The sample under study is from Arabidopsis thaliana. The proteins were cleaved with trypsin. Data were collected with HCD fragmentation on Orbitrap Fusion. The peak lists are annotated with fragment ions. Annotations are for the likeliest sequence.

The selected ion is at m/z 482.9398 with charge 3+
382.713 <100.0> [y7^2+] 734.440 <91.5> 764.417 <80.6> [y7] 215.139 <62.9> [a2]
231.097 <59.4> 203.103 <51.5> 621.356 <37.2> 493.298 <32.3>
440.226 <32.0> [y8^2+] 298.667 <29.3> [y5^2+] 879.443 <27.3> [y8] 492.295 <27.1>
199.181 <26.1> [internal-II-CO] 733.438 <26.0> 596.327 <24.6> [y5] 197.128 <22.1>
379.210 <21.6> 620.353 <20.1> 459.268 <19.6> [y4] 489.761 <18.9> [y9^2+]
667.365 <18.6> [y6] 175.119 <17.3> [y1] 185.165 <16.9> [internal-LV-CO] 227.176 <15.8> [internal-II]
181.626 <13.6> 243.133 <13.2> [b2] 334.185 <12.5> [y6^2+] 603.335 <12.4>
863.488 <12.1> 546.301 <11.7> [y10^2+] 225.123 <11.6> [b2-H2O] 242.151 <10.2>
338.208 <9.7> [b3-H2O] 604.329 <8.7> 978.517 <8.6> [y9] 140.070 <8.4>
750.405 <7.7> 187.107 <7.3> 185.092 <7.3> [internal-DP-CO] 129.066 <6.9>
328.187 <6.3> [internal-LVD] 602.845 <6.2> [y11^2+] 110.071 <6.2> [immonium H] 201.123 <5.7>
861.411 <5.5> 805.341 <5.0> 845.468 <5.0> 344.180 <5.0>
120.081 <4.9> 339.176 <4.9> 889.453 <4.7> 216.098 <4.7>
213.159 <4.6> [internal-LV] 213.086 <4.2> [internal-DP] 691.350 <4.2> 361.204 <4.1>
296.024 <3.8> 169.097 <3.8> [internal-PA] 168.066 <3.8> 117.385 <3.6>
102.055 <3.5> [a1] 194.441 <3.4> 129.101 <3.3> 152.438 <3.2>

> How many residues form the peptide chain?
Length: 13 residues.

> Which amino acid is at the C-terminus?
Arginine, written R.

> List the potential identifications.
* EIILVDPAHNAVR [99%]

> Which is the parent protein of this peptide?
Large ribosomal subunit protein eL15z (RPL15A, O23515), residues 131 to 143; number of other genes with the same peptide: 2.

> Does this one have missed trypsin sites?
Zero missed sites.